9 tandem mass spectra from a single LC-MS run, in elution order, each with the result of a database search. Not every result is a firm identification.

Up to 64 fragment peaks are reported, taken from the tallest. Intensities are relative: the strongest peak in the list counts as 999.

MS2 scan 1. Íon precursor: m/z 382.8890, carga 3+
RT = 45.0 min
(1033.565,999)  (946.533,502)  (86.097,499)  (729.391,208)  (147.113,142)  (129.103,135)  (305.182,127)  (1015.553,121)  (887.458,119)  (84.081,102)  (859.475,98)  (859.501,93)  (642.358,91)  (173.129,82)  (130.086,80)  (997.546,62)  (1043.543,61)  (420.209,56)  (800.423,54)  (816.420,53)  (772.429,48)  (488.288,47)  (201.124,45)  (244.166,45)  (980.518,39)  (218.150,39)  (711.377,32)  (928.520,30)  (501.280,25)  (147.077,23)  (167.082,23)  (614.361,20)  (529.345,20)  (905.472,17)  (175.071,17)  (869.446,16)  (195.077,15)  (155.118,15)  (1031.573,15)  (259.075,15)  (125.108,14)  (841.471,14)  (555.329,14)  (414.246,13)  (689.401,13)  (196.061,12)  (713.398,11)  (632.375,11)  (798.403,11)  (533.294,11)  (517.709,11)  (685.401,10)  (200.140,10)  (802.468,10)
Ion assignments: 1033.565 (y10); 946.533 (y9); 86.097 (L/I immonium); 147.113 (y1); 129.103 (y1-H2O); 305.182 (y3); 1015.553 (y10-H2O); 84.081 (K-NH3 immonium); 859.501 (y8); 173.129 (a2); 130.086 (y1-NH3); 420.209 (y4); 201.124 (b2); 218.150 (y2); 928.520 (y9-H2O); 147.077 (internal SS-CO); 614.361 (b6); 175.071 (internal SS); 414.246 (internal SGLR); 689.401 (y6); 533.294 (y5); 200.140 (y2-H2O)
Best hit: LSSGLRIN(+0.98)SAK
Estimated probability: 99%
Calculated monoisotopic mass: 1145.6404 Da
Precursor error: +4.1 ppm
Intensity explained: 72%
Backbone bonds with an ion: 9 of 10
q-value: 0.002

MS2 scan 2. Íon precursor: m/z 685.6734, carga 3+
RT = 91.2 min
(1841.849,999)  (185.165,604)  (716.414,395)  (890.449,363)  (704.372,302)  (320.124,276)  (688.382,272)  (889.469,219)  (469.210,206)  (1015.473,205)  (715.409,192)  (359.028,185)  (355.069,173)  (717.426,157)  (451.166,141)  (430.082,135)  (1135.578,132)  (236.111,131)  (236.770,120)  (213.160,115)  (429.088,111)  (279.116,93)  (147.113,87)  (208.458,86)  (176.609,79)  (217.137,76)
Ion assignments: 185.165 (a2); 320.124 (internal N(+0.98)GF); 688.382 (y6); 1135.578 (y11); 213.160 (b2); 147.113 (y1)
Best hit: VIN(+0.98)GFM(+15.99)IQGGGFEPGMKQK
Estimated probability: 35%

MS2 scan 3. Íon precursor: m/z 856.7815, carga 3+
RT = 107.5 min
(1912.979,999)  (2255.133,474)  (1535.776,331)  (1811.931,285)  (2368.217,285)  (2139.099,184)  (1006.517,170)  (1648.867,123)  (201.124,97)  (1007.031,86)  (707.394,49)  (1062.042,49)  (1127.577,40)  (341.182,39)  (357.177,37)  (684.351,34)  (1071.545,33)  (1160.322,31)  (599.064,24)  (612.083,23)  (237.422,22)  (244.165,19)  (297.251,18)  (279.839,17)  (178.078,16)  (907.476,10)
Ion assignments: 1912.979 (y16); 2255.133 (y19); 1535.776 (y13); 1811.931 (y15); 2368.217 (y20); 1648.867 (y14); 201.124 (b2); 707.394 (y5); 1062.042 (y18-NH3^2); 357.177 (internal IN(+0.98)Q)
Best hit: TVIN(+0.98)QVTYLPISSEVTDVNRYR
Estimated probability: 50%
Also possible: TVINQVTYLPISSEVTDVNRYR via the M+1 peak, 15%; TVINQ(+0.98)VTYLPISSEVTDVNRYR, 15%

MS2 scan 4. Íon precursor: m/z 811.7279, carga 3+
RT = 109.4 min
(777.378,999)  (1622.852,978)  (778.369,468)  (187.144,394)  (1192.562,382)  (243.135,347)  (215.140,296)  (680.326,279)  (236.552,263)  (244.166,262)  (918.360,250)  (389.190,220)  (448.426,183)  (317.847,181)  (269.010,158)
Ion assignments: 777.378 (y7); 778.369 (b6); 243.135 (b2); 215.140 (a2); 680.326 (y6); 389.190 (y7^2)
Best hit: LEMQYLHDVIN(+0.98)GLEPGEEFAK
Estimated probability: 55%

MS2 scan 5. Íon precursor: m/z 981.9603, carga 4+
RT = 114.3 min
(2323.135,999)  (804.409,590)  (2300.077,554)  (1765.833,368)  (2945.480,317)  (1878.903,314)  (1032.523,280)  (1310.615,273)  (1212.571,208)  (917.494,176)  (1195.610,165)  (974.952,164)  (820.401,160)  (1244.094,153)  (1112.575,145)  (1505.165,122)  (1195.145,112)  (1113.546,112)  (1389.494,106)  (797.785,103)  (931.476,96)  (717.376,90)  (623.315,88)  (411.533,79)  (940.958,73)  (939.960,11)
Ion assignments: 804.409 (y8); 1765.833 (b15); 1878.903 (b16); 1032.523 (y10); 1310.615 (y12); 917.494 (y9); 820.401 (b8); 717.376 (y7); 939.960 (b16^2)
Best hit: VVASNHPDYRPDEWVLSYN(+0.98)GWQDYDISDGEGLVK
Estimated probability: 45%
Also possible: VVASNHPDYRPDEWVLSYNGWQDYDISDGEGLVK via the M+1 peak, 45%
Deamidation and a 13C precursor both add about 1 Da.

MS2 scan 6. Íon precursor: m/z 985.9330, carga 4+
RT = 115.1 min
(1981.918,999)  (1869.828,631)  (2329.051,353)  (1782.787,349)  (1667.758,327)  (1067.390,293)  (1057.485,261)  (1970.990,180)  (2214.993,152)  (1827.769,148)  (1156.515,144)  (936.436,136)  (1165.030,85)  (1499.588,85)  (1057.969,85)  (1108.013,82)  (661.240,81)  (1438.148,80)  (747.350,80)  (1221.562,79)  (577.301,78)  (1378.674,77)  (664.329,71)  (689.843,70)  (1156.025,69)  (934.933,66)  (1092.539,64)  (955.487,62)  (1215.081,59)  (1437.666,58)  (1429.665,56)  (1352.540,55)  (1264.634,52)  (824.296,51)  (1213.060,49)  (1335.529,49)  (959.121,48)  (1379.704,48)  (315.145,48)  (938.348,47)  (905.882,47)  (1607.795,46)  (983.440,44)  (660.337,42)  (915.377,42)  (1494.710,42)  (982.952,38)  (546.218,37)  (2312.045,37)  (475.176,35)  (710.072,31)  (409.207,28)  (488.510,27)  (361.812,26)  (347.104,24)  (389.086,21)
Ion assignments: 1869.828 (y17); 2329.051 (y21); 1782.787 (y16); 1667.758 (y15); 1067.390 (b9); 1057.485 (y19^2); 2214.993 (y20); 1827.769 (b16); 1156.515 (y21-NH3^2); 1165.030 (y21^2); 1499.588 (b13); 1108.013 (y20^2); 661.240 (b6); 747.350 (y13^2); 1221.562 (y22^2); 577.301 (y5); 1378.674 (y12); 664.329 (y6); 689.843 (y12^2); 1156.025 (y21-H2O^2); 1092.539 (y9); 955.487 (y8); 1437.666 (y26^2); 1352.540 (b12); 1264.634 (y11); 824.296 (b7); 1213.060 (y22-NH3^2); 315.145 (b3); 938.348 (b8); 983.440 (y18-NH3^2); 660.337 (internal PTSFLN); 982.952 (y18-H2O^2); 546.218 (b5); 2312.045 (y21-NH3); 475.176 (b4); 409.207 (y3); 347.104 (internal C(+57.02)AD)
Best hit: AGWC(+57.02)ADYNEPTSFLNTMLSDSSN(+0.98)NTAHYKSPAFDK
Estimated probability: 98%
Calculated monoisotopic mass: 3939.6992 Da
Precursor error: +0.9 ppm
Intensity explained: 67%
Backbone bonds with an ion: 23 of 34
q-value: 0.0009

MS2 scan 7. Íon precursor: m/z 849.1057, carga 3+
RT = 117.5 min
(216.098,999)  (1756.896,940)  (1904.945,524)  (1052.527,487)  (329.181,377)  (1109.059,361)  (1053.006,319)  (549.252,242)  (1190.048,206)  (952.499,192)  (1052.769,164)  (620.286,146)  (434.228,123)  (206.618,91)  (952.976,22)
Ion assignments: 216.098 (b2); 1756.896 (y16); 1052.527 (y19^2); 329.181 (b3); 1109.059 (y20^2); 549.252 (y5); 952.499 (y17^2); 620.286 (y6); 434.228 (y4)
Best hit: TNILAEFPVAWVDKNVQAN(+0.98)GTEK
Estimated probability: 90%
Calculated monoisotopic mass: 2544.2860 Da
Precursor error: +3.6 ppm
Intensity explained: 74%
Backbone bonds with an ion: 8 of 22
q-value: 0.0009

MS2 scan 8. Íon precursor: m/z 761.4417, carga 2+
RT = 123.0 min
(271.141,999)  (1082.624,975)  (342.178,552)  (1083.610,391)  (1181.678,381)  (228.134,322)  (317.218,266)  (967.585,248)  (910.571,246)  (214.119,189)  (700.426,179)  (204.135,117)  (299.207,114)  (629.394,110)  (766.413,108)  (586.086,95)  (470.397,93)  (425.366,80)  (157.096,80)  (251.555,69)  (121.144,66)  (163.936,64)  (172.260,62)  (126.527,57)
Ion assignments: 271.141 (b3); 342.178 (b4); 228.134 (internal VGA); 317.218 (y3); 967.585 (y10); 910.571 (y9); 214.119 (b2); 700.426 (y7); 204.135 (y2); 299.207 (y3-H2O); 629.394 (y6); 157.096 (internal VG)
Best hit: (+43.01)-AVGAVNGPIAQAILGK
Estimated probability: 90%
Calculated monoisotopic mass: 1520.8675 Da
Precursor error: +0.9 ppm
Intensity explained: 58%
Backbone bonds with an ion: 9 of 15
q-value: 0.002

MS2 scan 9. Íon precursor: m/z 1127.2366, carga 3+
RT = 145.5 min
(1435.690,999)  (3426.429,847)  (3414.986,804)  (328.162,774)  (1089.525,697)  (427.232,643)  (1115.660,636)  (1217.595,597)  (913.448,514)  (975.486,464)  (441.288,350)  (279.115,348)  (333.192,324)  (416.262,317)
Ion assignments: 1435.690 (y13); 328.162 (b3); 1089.525 (y10); 427.232 (b4); 1217.595 (y11); 913.448 (b8); 975.486 (y9); 416.262 (y4)
Best hit: (+43.01)-GLNVMQNLLTAHPDVQAVFAQNDEMALGALR
Estimated probability: 35%

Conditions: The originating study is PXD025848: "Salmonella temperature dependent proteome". Sample: Salmonella enterica subsp. enterica serovar Typhimurium str. 14028S. Sample conditions: strain: 14028s (NCTC 12023); genotype: wild type; material: whole cell lysate; treatment: growth temperature 20 °C; medium: LB medium. Proteins were cut into peptides with trypsin. What were the spectra measured on? Q Exactive.